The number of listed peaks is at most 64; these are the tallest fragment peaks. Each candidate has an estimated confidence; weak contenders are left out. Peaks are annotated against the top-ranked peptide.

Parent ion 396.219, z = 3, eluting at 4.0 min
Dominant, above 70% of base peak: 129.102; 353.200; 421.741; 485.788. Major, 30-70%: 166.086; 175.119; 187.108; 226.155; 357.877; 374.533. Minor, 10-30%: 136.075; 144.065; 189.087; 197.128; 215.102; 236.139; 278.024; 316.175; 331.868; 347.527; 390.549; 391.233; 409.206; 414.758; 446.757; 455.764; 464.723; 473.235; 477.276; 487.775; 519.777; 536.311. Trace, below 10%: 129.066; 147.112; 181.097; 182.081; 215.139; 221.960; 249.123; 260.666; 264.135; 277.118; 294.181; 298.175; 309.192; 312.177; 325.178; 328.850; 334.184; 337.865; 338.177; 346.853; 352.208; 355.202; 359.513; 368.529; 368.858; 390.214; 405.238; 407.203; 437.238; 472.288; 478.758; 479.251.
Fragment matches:
175.119,y(1)+
312.177,y(2)+
421.741,y(7)++
485.788,y(8)++
536.311,y(9)++
357.877,y(9)+++
477.276,y(8)-NH3++
189.087,a(2)+
390.214,p-H2O+++
Proposed peptides:
#1 DTKGRFAVHR	98%
Mods: none
Formula: C51H83N19O14
Calculated monoisotopic mass: 1185.6367 Da
Explained intensity: 23%
Bond coverage: 5 of 9
Observed mass: 1185.635 Da

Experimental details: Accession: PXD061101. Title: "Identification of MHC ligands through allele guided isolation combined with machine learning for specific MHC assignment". The sample was obtained from Homo sapiens. Conditions of this sample: strain: LP-1; material: cell line MHC class I immunopeptides; extract: 50% acetonitrile C18 elution. The peptides were measured without protease digestion. Measured on Q Exactive (HCD).